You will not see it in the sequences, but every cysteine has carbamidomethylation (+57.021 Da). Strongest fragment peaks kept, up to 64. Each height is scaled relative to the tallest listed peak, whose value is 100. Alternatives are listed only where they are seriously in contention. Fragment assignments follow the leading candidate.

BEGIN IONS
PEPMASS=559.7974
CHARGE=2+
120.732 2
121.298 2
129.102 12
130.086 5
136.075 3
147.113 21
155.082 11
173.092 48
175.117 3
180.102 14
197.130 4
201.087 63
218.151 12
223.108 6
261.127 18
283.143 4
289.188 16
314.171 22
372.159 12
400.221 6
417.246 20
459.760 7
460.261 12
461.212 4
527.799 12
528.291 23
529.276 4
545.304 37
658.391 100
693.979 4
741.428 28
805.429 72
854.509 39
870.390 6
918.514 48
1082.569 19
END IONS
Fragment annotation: 147.113 (y1) | 218.151 (y2) | 289.188 (y3) | 417.246 (y4) | 545.304 (y5) | 658.391 (y6) | 805.429 (y7) | 918.514 (y8) | 459.760 (y8^2) | 201.087 (b2) | 314.171 (b3) | 461.212 (b4) | 129.102 (y1-18) | 130.086 (y1-17) | 400.221 (y4-17) | 741.428 (y7-64) | 854.509 (y8-64) | 173.092 (a2) | 527.799 (parent-64^2) | 261.127 (internal LM(+15.99))
Assignment: AELM(+15.99)LQQAAK
Confidence: 0.99
PTMs: oxidation on M4 | Monoisotopic mass: 1117.5801 Da | Cleavages seen: 8 of 9

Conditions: Organisms in this study: Spodoptera frugiperda and Trichoplusia ni. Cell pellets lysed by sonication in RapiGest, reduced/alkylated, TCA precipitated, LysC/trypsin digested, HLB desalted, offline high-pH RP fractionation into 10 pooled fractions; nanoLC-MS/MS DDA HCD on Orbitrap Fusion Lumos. Peptides were generated by digestion with trypsin. Fragment peaks have been charge-reduced to 1+ wherever their charge could be determined.